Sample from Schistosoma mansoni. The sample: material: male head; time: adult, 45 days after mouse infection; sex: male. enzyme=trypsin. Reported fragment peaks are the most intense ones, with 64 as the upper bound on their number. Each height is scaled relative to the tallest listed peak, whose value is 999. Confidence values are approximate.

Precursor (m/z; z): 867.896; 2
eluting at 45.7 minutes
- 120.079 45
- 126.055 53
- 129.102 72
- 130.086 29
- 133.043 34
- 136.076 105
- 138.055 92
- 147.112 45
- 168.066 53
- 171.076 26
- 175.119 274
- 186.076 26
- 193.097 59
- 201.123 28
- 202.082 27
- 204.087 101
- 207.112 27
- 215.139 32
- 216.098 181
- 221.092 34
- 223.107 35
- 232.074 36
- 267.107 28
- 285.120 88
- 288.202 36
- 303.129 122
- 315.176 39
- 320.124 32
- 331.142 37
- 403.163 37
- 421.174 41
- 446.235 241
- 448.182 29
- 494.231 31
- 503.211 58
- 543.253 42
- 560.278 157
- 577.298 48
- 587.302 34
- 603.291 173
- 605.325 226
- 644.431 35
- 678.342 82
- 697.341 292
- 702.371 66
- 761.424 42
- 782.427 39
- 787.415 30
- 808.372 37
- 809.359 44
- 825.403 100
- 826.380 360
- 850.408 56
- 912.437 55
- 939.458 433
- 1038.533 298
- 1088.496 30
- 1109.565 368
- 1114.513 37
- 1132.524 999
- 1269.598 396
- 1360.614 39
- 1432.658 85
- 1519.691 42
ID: TNSYC(cam)AVIEHNPSSR (99%)
Chemical formula: C71H111N23O26S; Calculated monoisotopic mass: 1733.7791 Da; Intensity explained: 55%; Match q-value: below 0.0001; Protein: Putative leucine-rich transmembrane proteins (A0A3Q0KPC2); Protein's organism: Schistosoma mansoni
Peaks accounted for: 175.119 (y1+), 446.235 (y4+), 560.278 (y5+), 697.341 (y6+), 826.380 (y7+), 939.458 (y8+), 1038.533 (y9+), 1109.565 (y10+), 1269.598 (y11+), 1432.658 (y12+), 1519.691 (y13+), 216.098 (b2+), 303.129 (b3+), 543.253 (y5-NH3+), 808.372 (y7-H2O+), 809.359 (y7-NH3+), 285.120 (b3-H2O+), 448.182 (b4-H2O+), 202.082 (int(NS)), 232.074 (int(C(cam)A)), 267.107 (int(EH)), 331.142 (int(C(cam)AV)), 494.231 (int(IEHN)), 133.043 (immonium C(cam)), 136.076 (immonium Y)